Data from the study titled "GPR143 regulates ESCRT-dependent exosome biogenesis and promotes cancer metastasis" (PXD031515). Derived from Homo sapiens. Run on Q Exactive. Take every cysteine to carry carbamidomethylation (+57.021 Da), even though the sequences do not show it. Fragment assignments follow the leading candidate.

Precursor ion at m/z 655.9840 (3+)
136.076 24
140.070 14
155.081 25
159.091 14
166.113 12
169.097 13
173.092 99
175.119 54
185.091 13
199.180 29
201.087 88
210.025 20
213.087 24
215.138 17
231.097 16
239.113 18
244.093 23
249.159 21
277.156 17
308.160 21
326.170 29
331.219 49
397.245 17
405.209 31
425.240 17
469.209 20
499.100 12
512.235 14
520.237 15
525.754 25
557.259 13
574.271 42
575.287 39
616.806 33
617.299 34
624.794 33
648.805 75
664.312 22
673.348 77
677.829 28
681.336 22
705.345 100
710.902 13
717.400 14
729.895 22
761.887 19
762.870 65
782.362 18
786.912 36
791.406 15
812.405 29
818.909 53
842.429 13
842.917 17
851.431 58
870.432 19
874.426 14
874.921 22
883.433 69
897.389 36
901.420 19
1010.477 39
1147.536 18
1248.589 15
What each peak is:
ion	m/z
y1 +R	175.119
y2 +R	331.219
y2^2	166.113
y5 +MSD	664.312
y8^2 +GTD	469.209
y9^2 +L	525.754
y10^2 +V	575.287
y11^2 +M[+15.9949]	648.805
y12^2 +L	705.345
y13^2 +L	761.887
y14^2 +N	818.909
y15^2 +E	883.433
b2 +AE	201.087
b5 +ENL	557.259
y11-CH4SO^2	616.806
y12-CH4SO^2	673.348
y13-CH4SO^2	729.895
y14-CH4SO^2	786.912
y15-CH4SO^2	851.431
y15-H2O^2	874.426
y15-NH3^2	874.921
a2	173.092
y11-CH4SO^2 iso1	617.299
What it could be:
1) AEENLLM[+15.9949]VLGTDMSDRR (0.99)
Calculated mass: 1964.9296 Da | Precursor error: +0.3 ppm | Protein: Conserved oligomeric Golgi complex subunit 4 (COG4, Q9H9E3) | Precursor neutral mass: 1964.930 Da